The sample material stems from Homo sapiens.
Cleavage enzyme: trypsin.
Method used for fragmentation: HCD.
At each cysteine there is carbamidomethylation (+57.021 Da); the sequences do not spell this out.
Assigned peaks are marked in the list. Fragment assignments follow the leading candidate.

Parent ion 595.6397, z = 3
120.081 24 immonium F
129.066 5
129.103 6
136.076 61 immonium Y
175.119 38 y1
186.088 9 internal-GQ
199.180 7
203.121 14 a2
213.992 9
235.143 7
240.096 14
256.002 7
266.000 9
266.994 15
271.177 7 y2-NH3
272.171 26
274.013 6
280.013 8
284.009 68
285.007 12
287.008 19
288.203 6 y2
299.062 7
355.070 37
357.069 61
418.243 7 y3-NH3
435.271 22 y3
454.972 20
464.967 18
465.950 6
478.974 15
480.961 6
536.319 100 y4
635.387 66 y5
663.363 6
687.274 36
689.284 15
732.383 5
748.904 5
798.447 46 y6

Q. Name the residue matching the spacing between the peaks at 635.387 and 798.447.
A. The observed gap, 163.060, agrees with the residue mass of tyrosine (Y), 163.063.

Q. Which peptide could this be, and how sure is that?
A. MVQQSDLGQYVTFLR
P(correct): 99%

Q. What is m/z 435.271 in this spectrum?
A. At m/z 435.271: y3, corresponding to the last 3 residues (FLR), charge 1+.

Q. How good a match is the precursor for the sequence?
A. Expected m/z 595.6382; deviation +2.6 ppm.

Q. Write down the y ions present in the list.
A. y1, y2, y3, y4, y5 and y6.

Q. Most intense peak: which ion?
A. Ion y4 is the peak at m/z 536.319: the last 4 residues (TFLR), charge 1+.